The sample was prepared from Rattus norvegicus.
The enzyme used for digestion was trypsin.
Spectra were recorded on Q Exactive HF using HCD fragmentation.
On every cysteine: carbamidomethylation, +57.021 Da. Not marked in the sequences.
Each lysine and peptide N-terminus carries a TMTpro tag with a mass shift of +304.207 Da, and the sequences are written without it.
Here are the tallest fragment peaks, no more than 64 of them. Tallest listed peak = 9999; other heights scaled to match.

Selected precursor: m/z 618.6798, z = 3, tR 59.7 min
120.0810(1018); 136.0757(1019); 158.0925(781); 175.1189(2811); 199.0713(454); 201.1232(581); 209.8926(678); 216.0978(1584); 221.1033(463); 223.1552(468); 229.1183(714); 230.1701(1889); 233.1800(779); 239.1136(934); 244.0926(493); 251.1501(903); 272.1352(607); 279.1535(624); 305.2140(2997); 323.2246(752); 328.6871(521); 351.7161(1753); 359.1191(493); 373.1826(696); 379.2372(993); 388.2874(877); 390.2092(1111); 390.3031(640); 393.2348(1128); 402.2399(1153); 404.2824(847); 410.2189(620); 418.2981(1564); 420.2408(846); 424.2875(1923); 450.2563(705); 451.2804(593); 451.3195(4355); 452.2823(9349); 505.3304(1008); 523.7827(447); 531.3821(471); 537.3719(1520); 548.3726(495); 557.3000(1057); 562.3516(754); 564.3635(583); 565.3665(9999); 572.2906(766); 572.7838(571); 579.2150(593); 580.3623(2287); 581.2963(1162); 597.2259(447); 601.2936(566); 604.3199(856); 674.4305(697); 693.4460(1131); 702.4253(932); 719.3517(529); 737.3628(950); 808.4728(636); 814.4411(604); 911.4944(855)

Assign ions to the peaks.
y_1	451.32
y_2	580.36
y_3	693.45
y_4	808.47
b_1	452.28
b_2	565.37
b_3	702.43
b_3²⁺	351.72
b_4²⁺	402.24
b_6²⁺	523.78
b_7²⁺	581.30
y_2-H2O	562.35
b_4-H2O²⁺	393.23
b_5-H2O²⁺	450.26
b_7-H2O²⁺	572.29
b_7-NH3²⁺	572.78
a_1	424.29
a_2	537.37
a_3	674.43
int(DL-CO)	201.12
int(TN)	216.10
int(HT-H2O)	221.10
int(IH-CO)	223.16
int(DL)	229.12
int(HT)	239.11
int(NE)	244.09
int(IH)	251.15
int(NED)	359.12
immonium F	120.08
tag ion	305.21

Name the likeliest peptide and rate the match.
FIHTNEDLEK [high]

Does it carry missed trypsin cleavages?
No.